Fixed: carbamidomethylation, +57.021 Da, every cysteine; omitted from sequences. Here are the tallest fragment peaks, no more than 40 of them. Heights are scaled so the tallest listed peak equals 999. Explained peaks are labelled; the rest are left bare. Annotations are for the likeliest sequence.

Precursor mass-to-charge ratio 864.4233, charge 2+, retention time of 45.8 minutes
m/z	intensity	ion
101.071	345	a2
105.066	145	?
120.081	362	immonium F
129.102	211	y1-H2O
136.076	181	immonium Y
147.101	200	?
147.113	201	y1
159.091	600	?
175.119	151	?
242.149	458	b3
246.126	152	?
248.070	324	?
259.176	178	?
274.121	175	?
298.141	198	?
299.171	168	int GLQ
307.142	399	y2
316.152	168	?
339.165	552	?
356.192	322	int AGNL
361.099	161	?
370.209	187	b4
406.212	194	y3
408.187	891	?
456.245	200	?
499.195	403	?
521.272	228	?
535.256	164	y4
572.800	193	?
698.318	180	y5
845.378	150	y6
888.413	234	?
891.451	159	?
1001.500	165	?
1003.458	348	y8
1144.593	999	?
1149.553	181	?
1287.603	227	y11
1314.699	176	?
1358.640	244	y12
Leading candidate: AGLQAGNLSAFYEVCK (0.99)
Modified residues: only the fixed ones | Elemental formula: C76H118N20O24S | Precursor error: -1.6 ppm | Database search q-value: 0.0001 | Measured neutral mass: 1726.832 Da | Order taken from the database: A1-L3, G6-L8, S9-A10

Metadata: Material from Arabidopsis thaliana was analysed. Sample details: material: anthers; time: flower stage 12-15; genotype: QQS overexpression (35S:QQS-GFP); extract: anti-GFP immunoprecipitation. Cleavage enzyme: trypsin. How were the spectra acquired? On LTQ, using HCD.